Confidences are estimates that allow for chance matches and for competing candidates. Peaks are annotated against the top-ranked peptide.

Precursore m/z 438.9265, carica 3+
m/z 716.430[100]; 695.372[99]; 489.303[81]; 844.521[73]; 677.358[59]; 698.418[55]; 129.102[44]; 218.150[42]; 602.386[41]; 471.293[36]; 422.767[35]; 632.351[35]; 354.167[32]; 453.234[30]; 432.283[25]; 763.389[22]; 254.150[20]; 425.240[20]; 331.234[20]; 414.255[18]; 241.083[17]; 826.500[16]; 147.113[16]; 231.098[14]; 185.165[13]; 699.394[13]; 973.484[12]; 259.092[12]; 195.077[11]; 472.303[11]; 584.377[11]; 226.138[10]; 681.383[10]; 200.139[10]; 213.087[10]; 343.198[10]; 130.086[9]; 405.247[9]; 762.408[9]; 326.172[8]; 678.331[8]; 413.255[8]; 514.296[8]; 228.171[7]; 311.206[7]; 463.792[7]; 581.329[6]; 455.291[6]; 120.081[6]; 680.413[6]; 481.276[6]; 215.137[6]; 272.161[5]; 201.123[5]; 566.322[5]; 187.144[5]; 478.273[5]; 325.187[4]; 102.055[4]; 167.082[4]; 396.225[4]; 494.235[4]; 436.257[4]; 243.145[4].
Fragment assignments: {"147.113": "y1 +K", "218.150": "y2 +A", "331.234": "y3 +I", "432.283": "y4 +T", "489.303": "y5 +G", "602.386": "y6 +L", "716.430": "y7 +N", "844.521": "y8 +K", "422.767": "y8 2+", "472.303": "y9 2+ +V", "259.092": "b2 +EE", "129.102": "y1-H2O", "130.086": "y1-NH3", "200.139": "y2-H2O", "201.123": "y2-NH3", "471.293": "y5-H2O", "584.377": "y6-H2O", "698.418": "y7-H2O", "414.255": "y8-NH3 2+", "463.792": "y9-NH3 2+", "241.083": "b2-H2O", "354.167": "b3-H2O", "453.234": "b4-H2O", "581.329": "b5-H2O", "695.372": "b6-H2O", "102.055": "a1", "231.098": "a2", "228.171": "int(VK)", "243.145": "int(KN)", "254.150": "int(LGT-H2O)", "272.161": "int(LGT)", "343.198": "int(GTIA)"}
Top hit: EELVKNLGTIAK, probability 0.99
Modified residues: none
Formula: C58H103N15O19
Calculated monoisotopic mass: 1313.7555 Da
Precursor mass error: +1.7 ppm
Matched intensity: 72%
Backbone bonds with an ion: 10 of 11
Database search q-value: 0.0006
Organism: Mus musculus
Observed mass: 1313.758 Da
Residues whose order the peaks leave open: none

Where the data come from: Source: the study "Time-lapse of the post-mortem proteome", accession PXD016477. Organism(s): Mus musculus. Proteolysis: trypsin. Analysis was carried out on Q Exactive.